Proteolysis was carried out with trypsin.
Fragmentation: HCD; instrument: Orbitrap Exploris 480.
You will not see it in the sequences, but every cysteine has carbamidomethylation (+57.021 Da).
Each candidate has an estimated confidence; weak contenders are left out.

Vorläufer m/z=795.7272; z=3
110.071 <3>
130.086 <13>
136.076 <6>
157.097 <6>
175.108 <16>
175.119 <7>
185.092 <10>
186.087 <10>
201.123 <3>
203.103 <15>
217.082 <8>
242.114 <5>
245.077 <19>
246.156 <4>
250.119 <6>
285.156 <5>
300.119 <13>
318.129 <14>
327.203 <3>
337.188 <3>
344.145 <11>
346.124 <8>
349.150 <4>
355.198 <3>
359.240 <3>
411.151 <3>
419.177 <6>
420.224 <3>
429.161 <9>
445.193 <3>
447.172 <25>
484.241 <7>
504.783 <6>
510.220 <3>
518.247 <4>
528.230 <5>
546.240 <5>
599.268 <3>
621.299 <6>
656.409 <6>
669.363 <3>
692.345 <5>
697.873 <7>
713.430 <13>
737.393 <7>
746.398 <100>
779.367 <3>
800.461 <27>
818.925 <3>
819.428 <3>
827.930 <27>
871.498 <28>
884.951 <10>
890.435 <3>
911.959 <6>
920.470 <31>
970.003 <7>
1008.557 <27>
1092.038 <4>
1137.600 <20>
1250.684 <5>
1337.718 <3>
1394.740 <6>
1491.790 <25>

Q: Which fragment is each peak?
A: 175.119 y1 | 246.156 y2 | 359.240 y3 | 656.409 y6 | 713.430 y7 | 800.461 y8 | 871.498 y9 | 1008.557 y10 | 504.783 y10^2 | 1137.600 y11 | 1250.684 y12 | 1337.718 y13 | 669.363 y13^2 | 1394.740 y14 | 697.873 y14^2 | 1491.790 y15 | 746.398 y15^2 | 827.930 y16^2 | 884.951 y17^2 | 920.470 y18^2 | 970.003 y19^2 | 1092.038 y21^2 | 203.103 b2 | 318.129 b3 | 447.172 b4 | 546.240 b5 | 737.393 y15-H2O^2 | 818.925 y16-H2O^2 | 911.959 y18-NH3^2 | 185.092 b2-H2O | 300.119 b3-H2O | 429.161 b4-H2O | 528.230 b5-H2O | 599.268 b6-H2O | 175.108 a2 | 419.177 a4 | 518.247 a5 | 186.087 internal AN | 201.123 internal SI | 217.082 internal TD | 242.114 internal PGS | 245.077 internal DE | 285.156 internal VAN | 344.145 internal DEV | 346.124 internal TDE | 349.150 internal ANY | 355.198 internal PGSI | 445.193 internal TDEV | 484.241 internal PGSIE | 621.299 internal PGSIEH | 110.071 H immonium | 136.076 Y immonium | 819.428 y16-H2O^2 M+1

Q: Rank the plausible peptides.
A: TTDEVANYPGSIEHASGPSLIAR
Assignment confidence: confident, 99%

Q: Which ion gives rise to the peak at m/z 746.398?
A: You are looking at y15^2 at m/z 746.398, which corresponds to the last 15 residues (PGSIEHASGPSLIAR), charge 2+.

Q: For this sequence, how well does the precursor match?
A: The deviation from the calculated m/z of 795.7275 is -0.4 ppm.

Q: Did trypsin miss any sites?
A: Count: 0.

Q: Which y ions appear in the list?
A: y1, y2, y3, y6, y7, y8, y9, y10, y11, y12, y13, y14, y15, y16, y17, y18, y19 and y21.